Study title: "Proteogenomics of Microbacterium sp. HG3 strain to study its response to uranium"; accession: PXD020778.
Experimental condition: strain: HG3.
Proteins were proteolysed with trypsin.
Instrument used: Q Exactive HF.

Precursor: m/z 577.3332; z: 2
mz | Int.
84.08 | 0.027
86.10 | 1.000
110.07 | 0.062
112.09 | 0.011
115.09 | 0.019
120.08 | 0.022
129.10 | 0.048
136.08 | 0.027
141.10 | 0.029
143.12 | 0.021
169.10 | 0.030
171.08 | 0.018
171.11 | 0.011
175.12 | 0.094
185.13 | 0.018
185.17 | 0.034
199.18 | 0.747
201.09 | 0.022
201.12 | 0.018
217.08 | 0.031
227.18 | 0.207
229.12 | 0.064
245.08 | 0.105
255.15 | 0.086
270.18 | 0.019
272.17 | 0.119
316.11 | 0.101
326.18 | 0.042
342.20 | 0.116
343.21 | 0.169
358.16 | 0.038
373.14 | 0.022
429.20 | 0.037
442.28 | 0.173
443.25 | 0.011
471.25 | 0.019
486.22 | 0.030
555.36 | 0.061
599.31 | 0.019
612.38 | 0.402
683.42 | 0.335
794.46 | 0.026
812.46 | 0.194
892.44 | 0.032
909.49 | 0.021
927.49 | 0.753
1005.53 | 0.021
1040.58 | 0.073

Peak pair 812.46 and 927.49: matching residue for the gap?
It works out to 115.03, which fits aspartate (D) (residue mass 115.03).

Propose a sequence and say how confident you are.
{"LLDEAGLVAPR": "confident"}

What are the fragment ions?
[(86.10, "L/I immonium"), (112.09, "R-NH3 immonium"), (141.10, "AP-CO internal"), (143.12, "GL-CO internal"), (169.10, "AP internal"), (171.11, "GL internal"), (175.12, "y1"), (199.18, "a2"), (201.09, "EA internal"), (201.12, "LD-CO internal"), (217.08, "DE-CO internal"), (227.18, "b2"), (229.12, "LD internal"), (245.08, "DE internal"), (255.15, "y2-NH3"), (270.18, "GLV internal"), (272.17, "y2"), (316.11, "DEA internal"), (326.18, "y3-NH3"), (342.20, "b3"), (343.21, "y3"), (358.16, "LDE internal"), (373.14, "DEAG internal"), (429.20, "LDEA internal"), (442.28, "y4"), (443.25, "a4"), (471.25, "b4"), (555.36, "y5"), (599.31, "b6"), (612.38, "y6"), (683.42, "y7"), (794.46, "y8-H2O"), (812.46, "y8"), (909.49, "y9-H2O"), (927.49, "y9"), (1040.58, "y10")]

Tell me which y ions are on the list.
y1, y2, y3, y4, y5, y6, y7, y8, y9 and y10.

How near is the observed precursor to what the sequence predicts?
Error in ppm: +1.4 (calculated m/z 577.3324).

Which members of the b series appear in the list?
b2, b3, b4 and b6.

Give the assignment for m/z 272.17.
The peak at m/z 272.17 is y2: the last 2 residues (PR), charge 1+.